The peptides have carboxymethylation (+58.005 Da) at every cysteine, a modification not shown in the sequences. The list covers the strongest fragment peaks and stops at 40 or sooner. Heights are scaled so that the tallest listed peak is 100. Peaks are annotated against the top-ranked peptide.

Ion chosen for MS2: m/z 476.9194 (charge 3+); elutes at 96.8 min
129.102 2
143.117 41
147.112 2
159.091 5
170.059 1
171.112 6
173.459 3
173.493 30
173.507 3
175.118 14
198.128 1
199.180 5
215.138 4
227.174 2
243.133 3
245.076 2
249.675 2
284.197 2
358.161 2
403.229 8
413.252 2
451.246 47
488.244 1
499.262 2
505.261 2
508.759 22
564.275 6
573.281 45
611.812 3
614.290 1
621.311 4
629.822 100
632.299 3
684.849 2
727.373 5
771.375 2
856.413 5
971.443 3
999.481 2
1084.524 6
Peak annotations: 175.118: y1 +R, 403.229: y3 +LD, 632.299: y5 +ND, 451.246: y7^2 +LR, 508.759: y8^2 +D, 573.281: y9^2 +E, 629.822: y10^2 +L, 171.112: b2 +GL, 284.197: b3 +L, 614.290: y5-H2O, 771.375: y6-NH3, 999.481: y8-NH3, 564.275: y9-H2O^2, 621.311: y10-NH3^2, 143.117: a2, 199.180: LL-CO internal, 215.138: LE-CO internal, 227.174: LL internal, 243.133: LE internal, 245.076: ED internal, 358.161: LED internal, 499.262: DLRN internal
Top hit: GLLEDLRNDLDR
Assignment confidence: 0.99
Close rivals: n/a
Elemental formula: C59H101N19O22
Theoretical neutral mass: 1427.7369 Da
Intensity explained: 81%
Bond coverage: 7 of 11
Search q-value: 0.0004
Residues whose order the peaks leave open: G1-L2, L6-R7, N8-D9, L10-D11

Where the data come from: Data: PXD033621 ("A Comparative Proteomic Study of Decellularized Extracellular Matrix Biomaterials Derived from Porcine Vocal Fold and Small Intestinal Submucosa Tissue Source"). Sample: Sus scrofa. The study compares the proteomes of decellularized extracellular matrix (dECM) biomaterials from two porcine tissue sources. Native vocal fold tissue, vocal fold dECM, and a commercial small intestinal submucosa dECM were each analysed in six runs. Experimental condition: material: vocal fold; treatment: decellularized. Enzymatic digestion was performed using trypsin. Instrument used: Orbitrap Fusion.